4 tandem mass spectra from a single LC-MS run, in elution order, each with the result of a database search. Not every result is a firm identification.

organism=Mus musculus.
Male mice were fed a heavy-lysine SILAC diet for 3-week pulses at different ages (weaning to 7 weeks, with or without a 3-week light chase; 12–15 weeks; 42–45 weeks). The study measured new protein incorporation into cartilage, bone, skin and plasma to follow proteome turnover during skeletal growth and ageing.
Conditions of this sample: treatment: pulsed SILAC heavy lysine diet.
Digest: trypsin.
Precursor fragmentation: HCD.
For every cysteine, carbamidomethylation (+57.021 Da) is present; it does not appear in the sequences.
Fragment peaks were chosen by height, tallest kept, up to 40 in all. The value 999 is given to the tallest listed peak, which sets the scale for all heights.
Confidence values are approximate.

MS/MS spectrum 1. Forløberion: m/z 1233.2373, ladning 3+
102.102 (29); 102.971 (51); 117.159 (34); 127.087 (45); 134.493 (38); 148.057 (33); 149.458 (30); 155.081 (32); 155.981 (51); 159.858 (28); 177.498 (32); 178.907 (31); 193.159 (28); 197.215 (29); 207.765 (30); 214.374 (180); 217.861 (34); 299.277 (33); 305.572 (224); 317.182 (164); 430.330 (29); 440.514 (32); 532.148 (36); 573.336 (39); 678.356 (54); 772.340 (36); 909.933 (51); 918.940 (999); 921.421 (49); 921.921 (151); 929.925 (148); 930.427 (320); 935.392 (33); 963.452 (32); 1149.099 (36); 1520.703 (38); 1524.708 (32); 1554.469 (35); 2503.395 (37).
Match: unknown
Precursor neutral mass: 3696.690 Da

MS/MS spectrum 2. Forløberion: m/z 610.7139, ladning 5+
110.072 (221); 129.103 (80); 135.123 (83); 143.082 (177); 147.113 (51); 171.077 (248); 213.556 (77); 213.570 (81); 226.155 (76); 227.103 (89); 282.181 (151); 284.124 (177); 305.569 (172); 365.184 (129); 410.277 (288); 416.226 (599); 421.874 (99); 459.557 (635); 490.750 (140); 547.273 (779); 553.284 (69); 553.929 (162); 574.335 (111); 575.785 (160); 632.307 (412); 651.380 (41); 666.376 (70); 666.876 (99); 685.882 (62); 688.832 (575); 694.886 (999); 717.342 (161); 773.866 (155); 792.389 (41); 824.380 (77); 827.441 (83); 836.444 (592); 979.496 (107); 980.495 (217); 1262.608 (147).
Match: no peptide assigned
Precursor neutral mass: 3048.533 Da

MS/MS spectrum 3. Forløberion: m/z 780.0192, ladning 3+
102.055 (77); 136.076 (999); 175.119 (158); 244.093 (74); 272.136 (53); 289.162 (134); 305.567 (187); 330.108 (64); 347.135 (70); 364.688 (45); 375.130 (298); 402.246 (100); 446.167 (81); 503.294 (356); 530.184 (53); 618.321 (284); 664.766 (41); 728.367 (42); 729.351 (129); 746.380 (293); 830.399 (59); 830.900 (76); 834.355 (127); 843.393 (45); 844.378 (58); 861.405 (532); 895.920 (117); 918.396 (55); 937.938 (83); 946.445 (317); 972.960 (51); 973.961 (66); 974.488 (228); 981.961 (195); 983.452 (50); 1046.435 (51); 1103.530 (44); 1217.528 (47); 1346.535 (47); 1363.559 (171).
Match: no confident match
Precursor neutral mass: 2337.036 Da

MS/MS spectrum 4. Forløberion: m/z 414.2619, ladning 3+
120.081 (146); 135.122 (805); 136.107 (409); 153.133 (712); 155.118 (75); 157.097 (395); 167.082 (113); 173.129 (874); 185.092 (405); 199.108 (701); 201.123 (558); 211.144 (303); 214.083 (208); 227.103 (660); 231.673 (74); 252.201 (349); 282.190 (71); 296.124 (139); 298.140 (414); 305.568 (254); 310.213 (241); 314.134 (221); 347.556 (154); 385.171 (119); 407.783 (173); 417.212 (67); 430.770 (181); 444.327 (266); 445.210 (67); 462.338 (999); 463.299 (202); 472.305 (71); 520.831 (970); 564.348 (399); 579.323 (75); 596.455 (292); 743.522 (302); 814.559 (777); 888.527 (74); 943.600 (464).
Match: LPSKLQKITGR - uncertain; or LSDLIAARILR - outside chance
The fragments do not clearly separate these candidates.
Precursor neutral mass: 1239.764 Da
What each peak is (first sequence):
m/z 211.14: b2
m/z 463.30: y8-H2O 2+
m/z 472.31: y8 2+
m/z 564.35: y10 2+
m/z 943.60: y8